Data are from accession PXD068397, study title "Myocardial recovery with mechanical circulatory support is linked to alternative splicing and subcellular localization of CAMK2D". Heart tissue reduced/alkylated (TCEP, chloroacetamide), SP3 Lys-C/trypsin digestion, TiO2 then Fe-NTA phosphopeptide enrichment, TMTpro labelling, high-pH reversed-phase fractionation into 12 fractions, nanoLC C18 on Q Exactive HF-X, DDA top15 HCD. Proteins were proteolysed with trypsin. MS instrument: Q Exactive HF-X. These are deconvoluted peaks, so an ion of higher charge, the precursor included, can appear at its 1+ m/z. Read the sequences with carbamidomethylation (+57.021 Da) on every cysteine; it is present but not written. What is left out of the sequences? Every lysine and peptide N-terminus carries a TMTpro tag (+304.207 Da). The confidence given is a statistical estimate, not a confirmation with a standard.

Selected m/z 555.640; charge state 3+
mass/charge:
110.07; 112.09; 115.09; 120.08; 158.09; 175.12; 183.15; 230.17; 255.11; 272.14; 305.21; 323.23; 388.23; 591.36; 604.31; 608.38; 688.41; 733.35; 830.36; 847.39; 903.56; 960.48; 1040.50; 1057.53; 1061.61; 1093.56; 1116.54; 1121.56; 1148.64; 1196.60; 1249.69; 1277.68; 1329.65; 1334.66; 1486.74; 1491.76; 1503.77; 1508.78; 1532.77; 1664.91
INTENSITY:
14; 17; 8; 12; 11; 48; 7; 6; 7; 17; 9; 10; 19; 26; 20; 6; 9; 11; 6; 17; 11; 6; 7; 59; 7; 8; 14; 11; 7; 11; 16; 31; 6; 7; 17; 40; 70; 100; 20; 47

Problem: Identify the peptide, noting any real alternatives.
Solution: FRPLNESEVNR
Estimated probability: 0.99

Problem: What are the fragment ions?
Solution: y9 (1057.53); y1 (175.12); precursor (1664.91); b8 (1277.68); b2-NH3 (591.36); y5 (604.31); y3 (388.23); y7 (847.39); immonium R-NH3 (112.09); y2-NH3 (272.14); a8 (1249.69); immonium F (120.08); y1-NH3 (158.09); y10-NH3 (1196.60); y6 (733.35); b3-NH3 (688.41); whole tag (305.21); y9-NH3 (1040.50); b7 (1148.64); b6 (1061.61); y7-NH3 (830.36); y8 (960.48); b2 (608.38)

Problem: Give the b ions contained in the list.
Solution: b2, b6, b7 and b8.

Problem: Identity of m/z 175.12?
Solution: What appears at m/z 175.12 is y1, namely the last residue (R), charge 1+.